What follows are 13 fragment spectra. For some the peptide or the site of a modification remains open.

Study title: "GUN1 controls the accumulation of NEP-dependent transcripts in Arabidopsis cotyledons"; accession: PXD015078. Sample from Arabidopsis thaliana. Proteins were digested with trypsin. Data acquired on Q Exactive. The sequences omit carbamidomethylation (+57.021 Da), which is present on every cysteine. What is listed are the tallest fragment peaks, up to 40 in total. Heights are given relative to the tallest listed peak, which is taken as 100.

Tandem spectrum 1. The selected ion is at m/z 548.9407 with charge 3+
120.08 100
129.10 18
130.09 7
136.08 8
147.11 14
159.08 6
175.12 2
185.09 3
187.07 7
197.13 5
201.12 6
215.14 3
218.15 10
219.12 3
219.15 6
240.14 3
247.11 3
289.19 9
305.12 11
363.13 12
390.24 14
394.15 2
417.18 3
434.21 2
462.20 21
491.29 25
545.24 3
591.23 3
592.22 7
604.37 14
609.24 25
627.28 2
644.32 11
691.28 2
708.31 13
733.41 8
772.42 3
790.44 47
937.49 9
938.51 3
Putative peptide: TNM(+15.99)VM(+15.99)VFGEITTAAK - 0.99
Chemical formula: C70H117N17O24S2
Calculated mass: 1643.7899 Da
Explained intensity: 91%
From protein: S-adenosylmethionine synthase 3 (METK3, Q9SJL8)
Position in protein: 48-62
Taxon: Arabidopsis thaliana
Precursor neutral mass: 1643.800 Da
Order taken from the database: T1-M3
Matched peaks: 147.11 [y1+] | 218.15 [y2+] | 289.19 [y3+] | 390.24 [y4+] | 491.29 [y5+] | 604.37 [y6+] | 733.41 [y7+] | 790.44 [y8+] | 937.49 [y9+] | 363.13 [b3+] | 462.20 [b4+] | 609.24 [b5+] | 708.31 [b6+] | 129.10 [y1-H2O+] | 130.09 [y1-NH3+] | 201.12 [y2-NH3+] | 772.42 [y8-H2O+] | 545.24 [b5-CH4SO+] | 591.23 [b5-H2O+] | 592.22 [b5-NH3+] | 644.32 [b6-CH4SO+] | 691.28 [b6-NH3+] | 434.21 [a4+] | 159.08 [GE-CO internal] | 187.07 [GE internal] | 197.13 [IT-H2O internal] | 215.14 [IT internal] | 219.12 [M(+15.99)V-CO internal] | 247.11 [M(+15.99)V internal] | 394.15 [M(+15.99)VM(+15.99) internal] | 120.08 [Imm-F]

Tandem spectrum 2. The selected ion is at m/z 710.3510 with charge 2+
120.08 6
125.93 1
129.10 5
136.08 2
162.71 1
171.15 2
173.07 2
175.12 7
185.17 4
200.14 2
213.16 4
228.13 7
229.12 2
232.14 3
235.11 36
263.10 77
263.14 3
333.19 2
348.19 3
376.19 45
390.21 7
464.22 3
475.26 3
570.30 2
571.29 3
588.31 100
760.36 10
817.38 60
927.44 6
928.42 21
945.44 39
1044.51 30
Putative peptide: DFIVQGGDPTGTGR - 0.99
Chemical formula: C60H94N18O22
Calculated mass: 1418.6790 Da
Explained intensity: 96%
From protein: Peptidyl-prolyl cis-trans isomerase CYP18-2 (CYP18-2, Q9SIH1)
Position in protein: 57-70
Taxon: Arabidopsis thaliana
Precursor neutral mass: 1418.687 Da
Order taken from the database: D1-F2, G7-D8, P9-T10
Matched peaks: 175.12 [y1+] | 232.14 [y2+] | 333.19 [y3+] | 390.21 [y4+] | 588.31 [y6+] | 760.36 [y8+] | 817.38 [y9+] | 945.44 [y10+] | 1044.51 [y11+] | 263.10 [b2+] | 376.19 [b3+] | 475.26 [b4+] | 570.30 [y6-H2O+] | 927.44 [y10-H2O+] | 928.42 [y10-NH3+] | 464.22 [y10-H2O++] | 235.11 [a2+] | 348.19 [a3+] | 185.17 [IV-CO internal] | 200.14 [VQ-CO internal] | 213.16 [IV internal] | 228.13 [VQ internal] | 120.08 [Imm-F]

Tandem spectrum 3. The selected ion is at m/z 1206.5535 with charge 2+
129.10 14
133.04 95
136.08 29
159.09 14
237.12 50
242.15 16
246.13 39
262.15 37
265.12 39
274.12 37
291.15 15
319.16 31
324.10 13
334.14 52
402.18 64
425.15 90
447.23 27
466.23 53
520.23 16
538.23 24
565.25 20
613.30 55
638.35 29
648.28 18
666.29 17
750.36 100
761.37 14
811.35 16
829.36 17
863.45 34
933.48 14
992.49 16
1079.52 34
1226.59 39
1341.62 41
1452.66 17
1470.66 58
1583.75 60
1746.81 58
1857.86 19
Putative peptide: TYCLQYLEDFSEIHFFGDK - 0.99
Chemical formula: C112H154N24O34S
Calculated mass: 2411.0780 Da
Explained intensity: 85%
Precursor neutral mass: 2411.092 Da
Order taken from the database: T1-Y2, G17-K19
Matched peaks: 319.16 [y3+] | 466.23 [y4+] | 613.30 [y5+] | 750.36 [y6+] | 863.45 [y7+] | 992.49 [y8+] | 1079.52 [y9+] | 1226.59 [y10+] | 1341.62 [y11+] | 1470.66 [y12+] | 1583.75 [y13+] | 1746.81 [y14+] | 265.12 [b2+] | 425.15 [b3+] | 538.23 [b4+] | 666.29 [b5+] | 829.36 [b6+] | 129.10 [y1-H2O+] | 1452.66 [y12-H2O+] | 520.23 [b4-H2O+] | 648.28 [b5-H2O+] | 811.35 [b6-H2O+] | 237.12 [a2+] | 242.15 [LQ internal] | 246.13 [CL-CO internal] | 274.12 [CL internal] | 324.10 [YC internal] | 402.18 [CLQ internal] | 565.25 [YCLQ internal] | 133.04 [Imm-C(cam)] | 136.08 [Imm-Y]

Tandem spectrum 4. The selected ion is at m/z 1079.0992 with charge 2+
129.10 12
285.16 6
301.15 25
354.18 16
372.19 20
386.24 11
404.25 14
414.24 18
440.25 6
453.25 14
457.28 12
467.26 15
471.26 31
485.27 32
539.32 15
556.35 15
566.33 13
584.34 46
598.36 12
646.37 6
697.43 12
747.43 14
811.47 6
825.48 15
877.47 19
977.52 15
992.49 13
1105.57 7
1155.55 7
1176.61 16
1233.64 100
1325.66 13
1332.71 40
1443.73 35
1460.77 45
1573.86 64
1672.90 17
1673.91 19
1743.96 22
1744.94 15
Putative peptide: LSGGVAVIQVGAQTETELKEK - 0.99
Chemical formula: C93H161N25O33
Calculated mass: 2156.1689 Da
Explained intensity: 78%
Precursor neutral mass: 2156.184 Da
Order taken from the database: L1-V5, T14-E15, E17-L18, K19-K21
Matched peaks: 404.25 [y3+] | 646.37 [y5+] | 747.43 [y6+] | 977.52 [y8+] | 1105.57 [y9+] | 1176.61 [y10+] | 1233.64 [y11+] | 1332.71 [y12+] | 1460.77 [y13+] | 1573.86 [y14+] | 1672.90 [y15+] | 1743.96 [y16+] | 414.24 [b5+] | 485.27 [b6+] | 584.34 [b7+] | 697.43 [b8+] | 825.48 [b9+] | 129.10 [y1-H2O+] | 386.24 [y3-H2O+] | 1443.73 [y13-NH3+] | 467.26 [b6-H2O+] | 566.33 [b7-H2O+] | 457.28 [a6+] | 556.35 [a7+] | 285.16 [QVG internal] | 301.15 [AQT internal] | 1673.91 [y15+ isotope]

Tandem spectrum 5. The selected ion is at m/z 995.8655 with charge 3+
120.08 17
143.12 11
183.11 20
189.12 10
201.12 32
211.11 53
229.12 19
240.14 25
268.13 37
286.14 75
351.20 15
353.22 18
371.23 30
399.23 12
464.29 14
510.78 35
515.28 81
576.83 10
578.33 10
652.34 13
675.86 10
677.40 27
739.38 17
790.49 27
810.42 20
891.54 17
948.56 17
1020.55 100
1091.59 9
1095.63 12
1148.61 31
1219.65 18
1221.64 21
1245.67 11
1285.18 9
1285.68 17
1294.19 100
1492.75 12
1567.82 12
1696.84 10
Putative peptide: EVGLPPGVLNVLTGFGSEAGAPLASHPGVDK - 0.90
Chemical formula: C134H213N35O42
Calculated mass: 2984.5607 Da
Explained intensity: 79%
From protein: Aminoaldehyde dehydrogenase ALDH10A8, chloroplastic (ALDH10A8, Q9S795)
Position in protein: 203-233
Taxon: Arabidopsis thaliana
Precursor neutral mass: 2984.575 Da
Order taken from the database: E1-V2, P6-T13, G14-F15, G16-E18, P22-L23, P27-K31
Matched peaks: 515.28 [y5+] | 652.34 [y6+] | 739.38 [y7+] | 810.42 [y8+] | 1020.55 [y10+] | 510.78 [y10++] | 1091.59 [y11+] | 1148.61 [y12+] | 1219.65 [y13+] | 1492.75 [y16+] | 1696.84 [y18+] | 1245.67 [y26++] | 1294.19 [y27++] | 229.12 [b2+] | 286.14 [b3+] | 399.23 [b4+] | 1285.18 [y27-H2O++] | 1285.68 [y27-NH3++] | 211.11 [b2-H2O+] | 268.13 [b3-H2O+] | 201.12 [a2+] | 371.23 [a4+] | 351.20 [PPGV internal] | 353.22 [APLA internal] | 464.29 [PPGVL internal] | 578.33 [PPGVLN internal] | 120.08 [Imm-F]

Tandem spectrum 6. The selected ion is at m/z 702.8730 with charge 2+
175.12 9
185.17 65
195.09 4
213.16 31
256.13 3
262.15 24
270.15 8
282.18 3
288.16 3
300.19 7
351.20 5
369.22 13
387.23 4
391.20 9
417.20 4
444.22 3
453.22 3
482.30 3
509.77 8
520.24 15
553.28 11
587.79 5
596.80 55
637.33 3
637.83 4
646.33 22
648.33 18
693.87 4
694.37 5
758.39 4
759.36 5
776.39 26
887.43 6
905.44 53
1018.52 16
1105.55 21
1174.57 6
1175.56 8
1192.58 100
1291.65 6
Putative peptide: IVSSIEQKEESR - 0.99
Chemical formula: C58H101N17O23
Calculated mass: 1403.7256 Da
Explained intensity: 98%
Precursor neutral mass: 1403.731 Da
Order taken from the database: none
Matched peaks: 175.12 [y1+] | 262.15 [y2+] | 391.20 [y3+] | 520.24 [y4+] | 648.33 [y5+] | 776.39 [y6+] | 905.44 [y7+] | 453.22 [y7++] | 1018.52 [y8+] | 509.77 [y8++] | 1105.55 [y9+] | 553.28 [y9++] | 1192.58 [y10+] | 596.80 [y10++] | 1291.65 [y11+] | 646.33 [y11++] | 213.16 [b2+] | 300.19 [b3+] | 387.23 [b4+] | 758.39 [y6-H2O+] | 759.36 [y6-NH3+] | 887.43 [y7-H2O+] | 444.22 [y7-H2O++] | 1174.57 [y10-H2O+] | 1175.56 [y10-NH3+] | 587.79 [y10-H2O++] | 637.33 [y11-H2O++] | 282.18 [b3-H2O+] | 369.22 [b4-H2O+] | 482.30 [b5-H2O+] | 185.17 [a2+] | 693.87 [precursor-H2O++] | 270.15 [SSI-H2O internal] | 288.16 [SSI internal] | 417.20 [SSIE internal] | 637.83 [y11-H2O++ isotope] | 694.37 [precursor-H2O++ isotope]

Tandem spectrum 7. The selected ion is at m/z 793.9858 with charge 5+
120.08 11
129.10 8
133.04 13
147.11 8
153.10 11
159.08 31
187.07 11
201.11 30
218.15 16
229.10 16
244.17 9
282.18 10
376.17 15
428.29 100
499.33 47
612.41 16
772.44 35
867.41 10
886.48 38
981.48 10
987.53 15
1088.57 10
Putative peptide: DAPMFVVGVNEHEYKSDLDIVSNASCTTNCLAPLAK - 0.90
Chemical formula: C170H269N45O58S3
Calculated mass: 3964.8645 Da
Explained intensity: 92%
Precursor neutral mass: 3964.893 Da
Order taken from the database: D1-A2, P3-C26, P33-L34
Matched peaks: 147.11 [y1+] | 218.15 [y2+] | 428.29 [y4+] | 499.33 [y5+] | 612.41 [y6+] | 772.44 [y7+] | 886.48 [y8+] | 987.53 [y9+] | 1088.57 [y10+] | 187.07 [b2+] | 129.10 [y1-H2O+] | 159.08 [a2+] | 201.11 [PM-CO internal] | 229.10 [PM internal] | 282.18 [LAP internal] | 376.17 [PMF internal] | 120.08 [Imm-F] | 133.04 [Imm-C(cam)]

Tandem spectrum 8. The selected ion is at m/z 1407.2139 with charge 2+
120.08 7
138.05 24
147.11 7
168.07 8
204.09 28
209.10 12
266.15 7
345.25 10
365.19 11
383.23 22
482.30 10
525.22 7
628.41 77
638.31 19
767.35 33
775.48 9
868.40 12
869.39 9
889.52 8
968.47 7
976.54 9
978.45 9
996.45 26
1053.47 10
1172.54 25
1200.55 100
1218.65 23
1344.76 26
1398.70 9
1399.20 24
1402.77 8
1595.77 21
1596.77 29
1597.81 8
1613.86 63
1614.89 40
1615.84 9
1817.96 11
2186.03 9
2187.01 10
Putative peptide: HAGVCLETQGFPNAINQSNFPSVVVK - 0.99
Chemical formula: C124H193N35O38S
Calculated mass: 2812.3966 Da
Explained intensity: 74%
Precursor neutral mass: 2812.413 Da
Order taken from the database: H1-A2, G3-V4, G10-F11, P12-N13, A14-I15, N16-Q17, P21-V23
Matched peaks: 147.11 [y1+] | 345.25 [y3+] | 628.41 [y6+] | 775.48 [y7+] | 889.52 [y8+] | 976.54 [y9+] | 1218.65 [y11+] | 1402.77 [y13+] | 1613.86 [y15+] | 1817.96 [y17+] | 209.10 [b2+] | 365.19 [b4+] | 525.22 [b5+] | 638.31 [b6+] | 767.35 [b7+] | 868.40 [b8+] | 996.45 [b9+] | 1200.55 [b11+] | 1595.77 [b15+] | 2186.03 [b20+] | 978.45 [b9-H2O+] | 968.47 [a9+] | 1398.70 [precursor-NH3++] | 383.23 [PSVV internal] | 482.30 [PSVVV internal] | 120.08 [Imm-F] | 1399.20 [precursor-NH3++ isotope] | 1596.77 [b15+ isotope]

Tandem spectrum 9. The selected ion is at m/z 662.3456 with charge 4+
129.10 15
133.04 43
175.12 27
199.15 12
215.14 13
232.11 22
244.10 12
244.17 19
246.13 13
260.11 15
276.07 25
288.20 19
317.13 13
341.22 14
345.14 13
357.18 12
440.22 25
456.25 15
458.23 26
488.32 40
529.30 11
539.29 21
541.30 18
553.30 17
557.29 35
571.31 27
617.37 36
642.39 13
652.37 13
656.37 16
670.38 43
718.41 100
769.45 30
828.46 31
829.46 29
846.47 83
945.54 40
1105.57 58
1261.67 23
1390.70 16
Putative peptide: ITDGALVVVDCIEGVCVQTETVLR - 0.99
Chemical formula: C112H192N30O39S2
Calculated mass: 2645.3404 Da
Explained intensity: 80%
Precursor neutral mass: 2645.353 Da
Order taken from the database: I1-T2, D3-A5, V9-I12, G14-V15, T21-V22
Matched peaks: 175.12 [y1+] | 288.20 [y2+] | 488.32 [y4+] | 617.37 [y5+] | 718.41 [y6+] | 846.47 [y7+] | 945.54 [y8+] | 1105.57 [y9+] | 1261.67 [y11+] | 1390.70 [y12+] | 215.14 [b2+] | 458.23 [b5+] | 571.31 [b6+] | 670.38 [b7+] | 769.45 [b8+] | 828.46 [y7-H2O+] | 440.22 [b5-H2O+] | 652.37 [b7-H2O+] | 642.39 [a7+] | 199.15 [VV internal] | 232.11 [VC-CO internal] | 244.10 [DGA internal] | 260.11 [VC internal] | 276.07 [DC internal] | 317.13 [GVC internal] | 341.22 [GALV internal] | 345.14 [TDGA internal] | 357.18 [DGAL internal] | 133.04 [Imm-C(cam)]

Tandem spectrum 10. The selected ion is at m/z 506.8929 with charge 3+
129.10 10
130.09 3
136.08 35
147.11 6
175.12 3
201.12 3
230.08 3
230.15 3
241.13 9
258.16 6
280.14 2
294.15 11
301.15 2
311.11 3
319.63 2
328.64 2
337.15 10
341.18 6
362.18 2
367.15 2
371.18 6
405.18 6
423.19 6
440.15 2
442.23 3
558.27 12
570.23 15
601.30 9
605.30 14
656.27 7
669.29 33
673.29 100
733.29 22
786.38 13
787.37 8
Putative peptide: TREGNDLYM(+15.99)EM(+15.99)K - 0.99
Chemical formula: C61H99N17O24S2
Calculated mass: 1517.6490 Da
Explained intensity: 83%
From protein: ATP synthase subunit beta, chloroplastic (atpB, P19366)
Position in protein: 206-217
Taxon: Arabidopsis thaliana
Precursor neutral mass: 1517.657 Da
Order taken from the database: T1-R2, E3-N5
Matched peaks: 147.11 [y1+] | 294.15 [y2+] | 423.19 [y3+] | 570.23 [y4+] | 733.29 [y5+] | 367.15 [y5++] | 258.16 [b2+] | 558.27 [b5+] | 673.29 [b6+] | 337.15 [b6++] | 786.38 [b7+] | 129.10 [y1-H2O+] | 130.09 [y1-NH3+] | 230.15 [y2-CH4SO+] | 405.18 [y3-H2O+] | 669.29 [y5-CH4SO+] | 241.13 [b2-NH3+] | 656.27 [b6-NH3+] | 328.64 [b6-NH3++] | 311.11 [YM(+15.99) internal] | 440.15 [YM(+15.99)E internal] | 136.08 [Imm-Y]

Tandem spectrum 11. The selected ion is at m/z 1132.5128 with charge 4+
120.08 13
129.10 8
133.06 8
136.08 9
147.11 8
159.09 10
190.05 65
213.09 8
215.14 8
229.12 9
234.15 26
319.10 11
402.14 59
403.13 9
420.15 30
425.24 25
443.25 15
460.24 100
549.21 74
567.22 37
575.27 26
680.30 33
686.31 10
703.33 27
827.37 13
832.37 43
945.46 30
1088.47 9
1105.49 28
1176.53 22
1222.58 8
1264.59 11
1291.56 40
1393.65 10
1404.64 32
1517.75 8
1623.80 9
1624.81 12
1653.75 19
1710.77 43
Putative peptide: (+42.01)-M(+15.99)ETFLFTSESVNEGHPDKLCDQISDAILDACLEQDPESK - 0.90
Chemical formula: C191H296N48O73S3
Calculated mass: 4526.0087 Da
Explained intensity: 78%
From protein: S-adenosylmethionine synthase 3 (METK3, Q9SJL8)
Position in protein: 1-39
Taxon: Arabidopsis thaliana
Precursor neutral mass: 4526.022 Da
Order taken from the database: T7-I27, P36-E37
Matched peaks: 147.11 [y1+] | 234.15 [y2+] | 460.24 [y4+] | 575.27 [y5+] | 703.33 [y6+] | 832.37 [y7+] | 945.46 [y8+] | 1105.49 [y9+] | 1176.53 [y10+] | 1291.56 [y11+] | 1404.64 [y12+] | 190.05 [b1+] | 319.10 [b2+] | 420.15 [b3+] | 567.22 [b4+] | 680.30 [b5+] | 827.37 [b6+] | 129.10 [y1-H2O+] | 686.31 [y6-NH3+] | 402.14 [b3-H2O+] | 549.21 [b4-H2O+] | 213.09 [PD internal] | 229.12 [LD internal] | 120.08 [Imm-F]

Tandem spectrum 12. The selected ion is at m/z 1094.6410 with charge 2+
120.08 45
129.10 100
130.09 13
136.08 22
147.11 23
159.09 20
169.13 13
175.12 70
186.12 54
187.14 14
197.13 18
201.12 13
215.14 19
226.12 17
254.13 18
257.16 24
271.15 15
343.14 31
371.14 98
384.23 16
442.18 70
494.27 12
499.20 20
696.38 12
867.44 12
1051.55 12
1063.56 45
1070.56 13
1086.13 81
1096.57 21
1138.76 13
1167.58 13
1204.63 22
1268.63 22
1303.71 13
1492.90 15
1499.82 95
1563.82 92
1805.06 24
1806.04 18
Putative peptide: NRIPQSPQENLILGLNLLR - 0.60
Precursor neutral mass: 2187.267 Da
Matched peaks: 175.12 [y1+] | 1492.90 [y13+] | 1805.06 [y16+] | 271.15 [b2+] | 384.23 [b3+] | 696.38 [b6+] | 254.13 [b2-NH3+] | 1086.13 [precursor-NH3++]

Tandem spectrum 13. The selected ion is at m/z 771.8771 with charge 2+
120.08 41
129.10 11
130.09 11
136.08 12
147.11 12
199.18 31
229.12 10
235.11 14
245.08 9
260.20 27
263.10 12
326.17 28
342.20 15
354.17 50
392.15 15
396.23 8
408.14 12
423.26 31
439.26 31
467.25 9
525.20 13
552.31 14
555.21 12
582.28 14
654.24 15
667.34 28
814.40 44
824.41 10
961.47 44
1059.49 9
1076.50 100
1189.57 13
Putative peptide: (-17.03)-QELIDFFDEYIK - 0.99
Chemical formula: C74H103N13O23
Calculated mass: 1541.7290 Da
Explained intensity: 89%
Precursor neutral mass: 1541.740 Da
Order taken from the database: Q1-L3
Matched peaks: 147.11 [y1+] | 260.20 [y2+] | 423.26 [y3+] | 552.31 [y4+] | 667.34 [y5+] | 814.40 [y6+] | 961.47 [y7+] | 1076.50 [y8+] | 1189.57 [y9+] | 354.17 [b3+] | 467.25 [b4+] | 582.28 [b5+] | 129.10 [y1-H2O+] | 130.09 [y1-NH3+] | 1059.49 [y8-NH3+] | 326.17 [a3+] | 439.26 [a4+] | 229.12 [ID internal] | 235.11 [DF-CO internal] | 245.08 [DE internal] | 263.10 [DF internal] | 342.20 [LID internal] | 392.15 [FDE internal] | 525.20 [DFFD internal] | 555.21 [FDEY internal] | 120.08 [Imm-F] | 136.08 [Imm-Y]